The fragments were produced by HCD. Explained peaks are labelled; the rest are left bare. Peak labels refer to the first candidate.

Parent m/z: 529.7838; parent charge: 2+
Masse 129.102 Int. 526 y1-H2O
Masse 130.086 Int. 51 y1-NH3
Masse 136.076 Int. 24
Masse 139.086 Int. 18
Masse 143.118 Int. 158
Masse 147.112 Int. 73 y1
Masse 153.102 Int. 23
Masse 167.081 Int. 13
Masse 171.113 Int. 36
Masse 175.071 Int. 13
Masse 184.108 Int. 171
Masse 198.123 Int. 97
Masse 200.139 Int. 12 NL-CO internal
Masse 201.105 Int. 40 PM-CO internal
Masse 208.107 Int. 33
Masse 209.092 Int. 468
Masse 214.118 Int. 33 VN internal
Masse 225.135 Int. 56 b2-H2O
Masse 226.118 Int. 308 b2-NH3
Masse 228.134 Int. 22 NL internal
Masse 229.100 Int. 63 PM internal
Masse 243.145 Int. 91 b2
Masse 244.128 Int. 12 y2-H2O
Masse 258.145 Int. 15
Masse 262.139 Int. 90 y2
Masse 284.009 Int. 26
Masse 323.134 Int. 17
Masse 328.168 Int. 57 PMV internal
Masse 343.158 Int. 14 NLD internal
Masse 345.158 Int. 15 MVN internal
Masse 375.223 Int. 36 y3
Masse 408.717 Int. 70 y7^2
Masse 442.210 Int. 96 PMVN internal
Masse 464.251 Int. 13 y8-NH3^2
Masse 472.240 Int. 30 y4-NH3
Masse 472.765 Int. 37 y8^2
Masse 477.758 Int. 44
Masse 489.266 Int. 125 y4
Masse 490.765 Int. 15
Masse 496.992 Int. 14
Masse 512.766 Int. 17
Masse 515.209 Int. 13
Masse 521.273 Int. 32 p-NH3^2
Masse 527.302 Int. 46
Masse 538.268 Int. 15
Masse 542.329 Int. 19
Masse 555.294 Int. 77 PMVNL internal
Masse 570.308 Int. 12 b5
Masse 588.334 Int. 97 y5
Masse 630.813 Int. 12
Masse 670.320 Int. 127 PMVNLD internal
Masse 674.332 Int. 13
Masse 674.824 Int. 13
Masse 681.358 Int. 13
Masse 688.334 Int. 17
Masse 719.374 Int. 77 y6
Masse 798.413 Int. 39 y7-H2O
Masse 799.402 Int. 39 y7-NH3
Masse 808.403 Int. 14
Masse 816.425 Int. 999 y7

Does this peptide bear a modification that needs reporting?
No.

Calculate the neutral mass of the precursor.
Using (m/z − 1.00728) × 2, the mass is 1057.553 Da.

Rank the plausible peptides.
NKPMVNLDK (99%)